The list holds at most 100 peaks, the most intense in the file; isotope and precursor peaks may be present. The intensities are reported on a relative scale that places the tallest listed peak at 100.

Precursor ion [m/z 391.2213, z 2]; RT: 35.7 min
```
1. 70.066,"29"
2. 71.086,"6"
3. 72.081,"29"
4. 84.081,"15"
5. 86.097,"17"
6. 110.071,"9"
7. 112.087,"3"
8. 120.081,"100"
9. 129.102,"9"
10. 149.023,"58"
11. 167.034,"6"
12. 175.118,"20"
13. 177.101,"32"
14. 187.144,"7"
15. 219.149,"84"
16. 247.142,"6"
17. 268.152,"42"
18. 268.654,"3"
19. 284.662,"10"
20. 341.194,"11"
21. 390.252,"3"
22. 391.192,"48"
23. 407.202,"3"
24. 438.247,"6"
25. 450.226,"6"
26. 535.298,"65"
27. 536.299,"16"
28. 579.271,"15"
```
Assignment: FVPPHGK
Assignment confidence: highly likely
Not ruled out: none
Mods: none
Formula: C38H56N10O8
Error: -0.3 ppm
Share of listed intensity explained: 64%
Organism: Pseudomonas putida
Observed mass: 780.428 Da
Fragment ions: 70.066 Imm-P, 72.081 Imm-V, 84.081 Imm-K-NH3, 110.071 Imm-H, 120.081 Imm-F, 129.102 y1-H2O, 219.149 a2, 247.142 b2, 268.152 y5++, 268.654 y5++ M+1, 341.194 y3, 438.247 y4, 535.298 y5, 536.299 y5 M+1

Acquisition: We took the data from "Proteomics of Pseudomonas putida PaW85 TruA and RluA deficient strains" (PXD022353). Taxonomy: Pseudomonas putida KT2440. Digestion: trypsin. The instrument in this experiment was LTQ Orbitrap XL.